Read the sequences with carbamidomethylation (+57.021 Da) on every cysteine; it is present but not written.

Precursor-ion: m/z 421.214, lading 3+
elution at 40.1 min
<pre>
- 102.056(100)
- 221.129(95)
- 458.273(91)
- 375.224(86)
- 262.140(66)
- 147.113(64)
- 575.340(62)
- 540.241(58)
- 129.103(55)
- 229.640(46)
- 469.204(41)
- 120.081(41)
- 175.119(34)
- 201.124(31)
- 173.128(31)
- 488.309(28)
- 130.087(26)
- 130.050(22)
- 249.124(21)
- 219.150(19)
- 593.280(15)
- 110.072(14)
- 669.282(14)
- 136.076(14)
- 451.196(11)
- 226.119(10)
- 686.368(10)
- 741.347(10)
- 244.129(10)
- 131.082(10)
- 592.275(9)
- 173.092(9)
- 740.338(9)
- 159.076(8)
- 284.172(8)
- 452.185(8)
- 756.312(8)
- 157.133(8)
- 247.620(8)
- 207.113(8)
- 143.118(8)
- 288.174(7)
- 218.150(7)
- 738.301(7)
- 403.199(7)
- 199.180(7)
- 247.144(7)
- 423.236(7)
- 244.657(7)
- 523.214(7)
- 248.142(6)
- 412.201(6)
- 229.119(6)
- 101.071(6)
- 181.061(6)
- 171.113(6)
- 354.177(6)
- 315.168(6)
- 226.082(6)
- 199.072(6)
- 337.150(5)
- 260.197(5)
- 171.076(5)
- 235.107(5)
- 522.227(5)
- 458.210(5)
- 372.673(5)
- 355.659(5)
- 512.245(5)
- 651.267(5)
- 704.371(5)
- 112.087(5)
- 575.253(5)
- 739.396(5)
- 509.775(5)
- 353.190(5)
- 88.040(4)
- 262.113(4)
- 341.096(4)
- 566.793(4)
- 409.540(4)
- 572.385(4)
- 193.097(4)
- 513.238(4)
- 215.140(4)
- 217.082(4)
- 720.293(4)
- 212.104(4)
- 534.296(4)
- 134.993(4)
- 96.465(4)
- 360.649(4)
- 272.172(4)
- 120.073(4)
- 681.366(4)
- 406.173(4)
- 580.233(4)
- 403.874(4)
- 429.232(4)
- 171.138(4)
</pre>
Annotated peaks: 147.113 is y1+; 262.140 is y2+; 375.224 is y3+; 488.309 is y4+; 244.657 is y4++; 575.340 is y5+; 288.174 is y5++; 509.775 is y9++; 566.793 is y10++; 129.103 is y1-H2O+; 130.087 is y1-NH3+; 244.129 is y2-H2O+; 686.368 is y6-H2O+; 226.082 is b2-H2O+; 354.177 is b3-H2O+; 469.204 is b4-H2O+; 235.107 is b4-H2O++; 540.241 is b5-H2O+; 669.282 is b6-H2O+; 756.312 is b7-H2O+; 102.056 is a1+; 173.128 is internal SL-CO; 199.072 is internal ES-H2O; 201.124 is internal SL; 217.082 is internal ES; 229.119 is internal LD; 315.168 is internal KDA; 429.232 is internal SLLD; 88.040 is imm. D
Suggested sequence: ENKDAESLLDK
Match confidence: high, 99%
Molecular formula: C52H88N14O22
Matched intensity: 50%
Bond coverage: 7 of 10
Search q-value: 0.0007
Species: Pristionchus pacificus
Neutral mass: 1260.620 Da
Residues whose order the peaks leave open: K3-E6

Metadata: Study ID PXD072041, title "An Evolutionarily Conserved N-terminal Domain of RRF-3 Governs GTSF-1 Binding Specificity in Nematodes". Species in the dataset: Caenorhabditis briggsae and Pristionchus pacificus. Experimental condition: material: whole animals (gravid adults); genotype: wild type; treatment: IgG control (rabbit IgG); time: adult; extract: immunoprecipitation. Enzyme used for proteolysis: trypsin. Tandem mass spectra were obtained on Q Exactive Plus by means of HCD fragmentation.